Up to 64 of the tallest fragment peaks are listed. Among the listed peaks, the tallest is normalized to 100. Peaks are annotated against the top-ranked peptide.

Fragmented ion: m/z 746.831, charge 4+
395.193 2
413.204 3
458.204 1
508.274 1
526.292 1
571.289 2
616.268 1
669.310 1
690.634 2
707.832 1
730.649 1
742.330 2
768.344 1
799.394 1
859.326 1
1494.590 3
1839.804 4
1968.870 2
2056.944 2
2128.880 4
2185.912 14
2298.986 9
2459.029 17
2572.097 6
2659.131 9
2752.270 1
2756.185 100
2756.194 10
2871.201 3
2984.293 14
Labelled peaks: y12++ at 707.832, y17 at 1968.870, y18 at 2128.880, y19 at 2185.912, y21 at 2459.029, y22 at 2572.097, y23 at 2659.131, y24 at 2756.194, y25 at 2871.201, b4 at 413.204, b5 at 526.292, b7 at 799.394, b21 at 2298.986, b4-H2O at 395.193, b5-H2O at 508.274, p-H2O++++ at 742.330, p at 2984.293, int PSLC[Carbamidomethyl] at 458.204, int PSLC[Carbamidomethyl]I at 571.289
Call: LDPSLC[Carbamidomethyl]IGC[Carbamidomethyl]GAC[Carbamidomethyl]EHAC[Carbamidomethyl]PVTAERPEER
P(correct): 0.90
Other candidates: none
Mods: carbamidomethylation on C6, carbamidomethylation on C9, carbamidomethylation on C12 and carbamidomethylation on C16
Calculated monoisotopic mass: 2983.3045 Da
Intensity explained: 47%
Cleavages seen: 10 of 25
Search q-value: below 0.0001
Species: Akkermansia muciniphila
Measured neutral mass: 2983.295 Da
Order not fixed by the main ion series: C6-I7, G10-H14, A15-E21, R22-R26

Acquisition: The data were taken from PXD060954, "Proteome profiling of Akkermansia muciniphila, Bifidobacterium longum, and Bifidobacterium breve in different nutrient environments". The sample analysed here came from Akkermansia muciniphila ATCC BAA-835. The sample: strain: ATCC BAA-835; treatment: monoculture; medium: BHI base medium; material: cell pellet; time: 24 h. Digestion enzyme: trypsin. The mass spectrometer used for acquisition was timsTOF Pro.